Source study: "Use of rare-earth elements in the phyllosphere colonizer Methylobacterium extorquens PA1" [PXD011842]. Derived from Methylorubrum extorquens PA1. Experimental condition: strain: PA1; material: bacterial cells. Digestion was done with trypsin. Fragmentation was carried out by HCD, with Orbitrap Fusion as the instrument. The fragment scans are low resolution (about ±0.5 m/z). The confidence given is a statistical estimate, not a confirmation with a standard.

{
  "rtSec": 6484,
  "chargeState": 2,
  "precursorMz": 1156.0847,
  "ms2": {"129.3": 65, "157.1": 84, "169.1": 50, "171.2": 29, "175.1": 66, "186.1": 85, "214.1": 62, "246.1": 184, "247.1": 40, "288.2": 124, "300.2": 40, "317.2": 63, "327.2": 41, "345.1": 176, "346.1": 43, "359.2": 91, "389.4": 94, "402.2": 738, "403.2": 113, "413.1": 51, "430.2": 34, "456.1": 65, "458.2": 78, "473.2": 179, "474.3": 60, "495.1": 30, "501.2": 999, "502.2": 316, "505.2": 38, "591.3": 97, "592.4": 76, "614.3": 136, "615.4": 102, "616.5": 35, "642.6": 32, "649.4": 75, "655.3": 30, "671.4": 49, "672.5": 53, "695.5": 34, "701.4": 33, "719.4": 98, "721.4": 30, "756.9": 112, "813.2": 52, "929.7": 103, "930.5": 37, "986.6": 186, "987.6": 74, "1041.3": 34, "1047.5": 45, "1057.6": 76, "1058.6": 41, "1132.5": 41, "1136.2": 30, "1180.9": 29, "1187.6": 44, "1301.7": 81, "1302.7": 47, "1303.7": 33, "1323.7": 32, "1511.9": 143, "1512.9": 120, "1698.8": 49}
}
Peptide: [+43.0058]-IMNVIGEPIDEAGPIQSDTLR
Confidence: fairly high
Not ruled out: n/a
PTMs: carbamylation on the N-terminus
Formula: C98H163N27O35S
Calculated monoisotopic mass: 2310.1526 Da
Error: +1.0 ppm
Share of listed intensity explained: 65%
Bond coverage: 14 of 20
From protein: ATP synthase subunit beta (atpD, A0A1S1P256)
Residues: 98-118
Organism: Methylorubrum extorquens
Observed mass: 2310.155 Da
Residues whose order the peaks leave open: M2-N3, P8-I9, D10-E11, P14-I15, S17-D18, T19-L20
Fragment ions:
- 129.3: a(1)+
- 157.1: b(1)+
- 175.1: y(1)+
- 288.2: b(2)+ or y(2)+
- 389.4: y(3)+
- 402.2: b(3)+
- 403.2: b(3)+ 13C
- 473.2: a(4)+
- 501.2: b(4)+
- 502.2: b(4)+ 13C
- 591.3: y(5)+
- 614.3: b(5)+
- 671.4: b(6)+
- 701.4: y(6)-H2O+
- 719.4: y(6)+
- 929.7: y(8)+
- 930.5: y(8)+ 13C
- 986.6: y(9)+
- 987.6: y(9)+ 13C
- 1057.6: y(10)+
- 1058.6: y(10)+ 13C
- 1301.7: y(12)+
- 1302.7: y(12)+ 13C
- 1511.9: y(14)+
- 1512.9: y(14)+ 13C